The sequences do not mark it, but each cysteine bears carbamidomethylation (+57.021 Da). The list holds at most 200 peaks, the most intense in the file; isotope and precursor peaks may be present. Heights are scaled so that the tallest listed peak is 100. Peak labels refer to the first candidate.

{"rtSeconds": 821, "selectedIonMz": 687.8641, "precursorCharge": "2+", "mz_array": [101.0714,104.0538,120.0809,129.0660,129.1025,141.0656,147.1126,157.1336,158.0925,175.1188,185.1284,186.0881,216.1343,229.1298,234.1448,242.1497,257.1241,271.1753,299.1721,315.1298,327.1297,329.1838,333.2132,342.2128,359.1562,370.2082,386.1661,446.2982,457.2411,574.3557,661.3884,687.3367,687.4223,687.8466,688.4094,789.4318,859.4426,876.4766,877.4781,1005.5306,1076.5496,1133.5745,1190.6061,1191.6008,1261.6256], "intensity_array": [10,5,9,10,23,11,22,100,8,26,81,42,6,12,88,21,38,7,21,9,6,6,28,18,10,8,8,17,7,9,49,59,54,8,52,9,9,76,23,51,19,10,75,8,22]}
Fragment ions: 147.1126 [y1 +K], 234.1448 [y2 +S], 333.2132 [y3 +V], 446.2982 [y4 +L], 574.3557 [y5 +Q], 661.3884 [y6 +S], 876.4766 [y8 +SQ], 1005.5306 [y9 +E], 1076.5496 [y10 +A], 1133.5745 [y11 +G], 1190.6061 [y12 +G], 1261.6256 [y13 +A], 185.1284 [b2 +IA], 242.1497 [b3 +G], 299.1721 [b4 +G], 370.2082 [b5 +A], 129.1025 [y1-H2O], 216.1343 [y2-H2O], 859.4426 [y8-NH3], 157.1336 [a2], 271.1753 [a4], 342.2128 [a5], 129.0660 [internal-AG], 186.0881 [internal-AGG], 257.1241 [internal-AGGA], 315.1298 [internal-GGAE], 329.1838 [internal-SQL], 457.2411 [internal-QSQL], 101.0714 [immonium Q], 877.4781 [y8 isotope], 1191.6008 [y12 isotope]
Plausible peptides:
1. IAGGAESQSQLVSK (prob. 99%)
Modifications: none
Molecular formula: C57H99N17O22
Calculated mass: 1373.7151 Da
Precursor error: -1.0 ppm
Share of listed intensity explained: 77%
Backbone bonds with an ion: 12 of 13
Source protein: Methyl-accepting chemotaxis protein DifA (difA, Q1CXR0)
Protein positions: 143-156
Observed mass: 1373.714 Da
Order taken from the database: S7-Q8

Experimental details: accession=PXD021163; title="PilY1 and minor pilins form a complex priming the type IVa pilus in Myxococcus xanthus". The biological source of the sample is Myxococcus xanthus DK 1622. Sample details: strain: DK1622 derivative. The peptides come from proteins digested with trypsin. The peptides were measured on Q Exactive.